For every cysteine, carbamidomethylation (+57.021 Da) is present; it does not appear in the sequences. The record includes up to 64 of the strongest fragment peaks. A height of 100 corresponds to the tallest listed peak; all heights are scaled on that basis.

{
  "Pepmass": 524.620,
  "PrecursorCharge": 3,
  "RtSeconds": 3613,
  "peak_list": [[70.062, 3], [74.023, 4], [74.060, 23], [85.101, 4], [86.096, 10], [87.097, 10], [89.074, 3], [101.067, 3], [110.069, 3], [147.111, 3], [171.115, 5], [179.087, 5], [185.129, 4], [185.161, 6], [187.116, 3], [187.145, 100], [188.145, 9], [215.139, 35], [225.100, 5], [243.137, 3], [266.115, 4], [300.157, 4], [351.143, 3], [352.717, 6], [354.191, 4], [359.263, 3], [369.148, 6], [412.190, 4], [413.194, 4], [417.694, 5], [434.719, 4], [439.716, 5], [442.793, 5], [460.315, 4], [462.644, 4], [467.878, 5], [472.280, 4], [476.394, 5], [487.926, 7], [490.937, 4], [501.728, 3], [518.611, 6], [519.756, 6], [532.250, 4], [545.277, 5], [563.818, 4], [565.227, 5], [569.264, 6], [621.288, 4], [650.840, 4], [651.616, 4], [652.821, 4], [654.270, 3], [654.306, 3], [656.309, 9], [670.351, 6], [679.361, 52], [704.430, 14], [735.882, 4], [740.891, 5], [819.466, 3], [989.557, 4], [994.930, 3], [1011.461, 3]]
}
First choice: TIGSSHAVDPFTVIK [near certain, 99%]
Molecular formula: C71H114N18O22; Matched intensity: 60%; Cleavages seen: 10 of 14; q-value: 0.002; Source protein: Mitochondrial outer membrane protein porin 4 (L484_001184, W9T279); Precursor neutral mass: 1570.838 Da; Order taken from the database: A7-V8, P10-F11, V13-I14
Ion assignments: 147.111 [y1] | 74.060 [y1 2+] | 359.263 [y3] | 460.315 [y4] | 704.430 [y6] | 352.717 [y6 2+] | 819.466 [y7] | 989.557 [y9] | 563.818 [y10 2+] | 650.840 [y12 2+] | 679.361 [y13 2+] | 490.937 [y14 3+] | 215.139 [b2] | 434.719 [b9 2+] | 670.351 [y13-H2O 2+] | 187.145 [a2] | 518.611 [prec-H2O 3+] | 369.148 [int(GSSH)] | 70.062 [imm P] | 86.096 [imm L/I] | 110.069 [imm H]

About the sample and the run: Sampled organism(s): Morus alba. Conditions of this sample: material: suspension culture cells; extract: total protein, phenol extraction, tryptic digest; time: 48 h. Protein digestion was performed with trypsin. Instrument and fragmentation method: 6550 iFunnel Q-TOF LC/MS, CID.